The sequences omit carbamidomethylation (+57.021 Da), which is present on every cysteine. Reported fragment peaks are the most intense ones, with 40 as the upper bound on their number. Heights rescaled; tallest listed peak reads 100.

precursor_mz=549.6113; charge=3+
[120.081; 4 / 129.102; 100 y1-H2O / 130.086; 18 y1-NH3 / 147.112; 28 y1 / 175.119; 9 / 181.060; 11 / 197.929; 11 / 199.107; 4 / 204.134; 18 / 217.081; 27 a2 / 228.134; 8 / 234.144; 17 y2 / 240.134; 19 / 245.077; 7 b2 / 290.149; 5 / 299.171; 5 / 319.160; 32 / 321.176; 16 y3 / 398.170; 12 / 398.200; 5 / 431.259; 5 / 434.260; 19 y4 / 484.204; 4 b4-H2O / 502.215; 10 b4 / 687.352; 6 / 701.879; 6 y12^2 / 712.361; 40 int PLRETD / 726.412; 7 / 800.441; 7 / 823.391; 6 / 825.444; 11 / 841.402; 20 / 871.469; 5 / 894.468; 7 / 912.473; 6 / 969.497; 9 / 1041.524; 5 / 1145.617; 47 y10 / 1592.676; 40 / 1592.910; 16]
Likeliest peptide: DEKEPLRETDLSSK (prob. 99%)
PTMs: none
Elemental formula: C68H115N19O28
Calculated mass: 1645.8159 Da
Matched intensity: 53%
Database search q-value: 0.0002
Looks chimeric with: LNALNQAAQR, charge 2, m/z 549.80; its peaks: y1 175.119, b2 228.134, b3 299.171, y6 687.352, y7 800.441, y8 871.469

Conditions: Taxon: Schistosoma mansoni. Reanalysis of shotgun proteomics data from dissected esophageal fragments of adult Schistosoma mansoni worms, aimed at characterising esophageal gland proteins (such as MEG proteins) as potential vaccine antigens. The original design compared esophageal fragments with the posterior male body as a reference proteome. Conditions of this sample: material: esophageal fragment of adult worm; time: adult, 45 days after mouse infection. Digestion: trypsin. Data acquired on Q Exactive HF.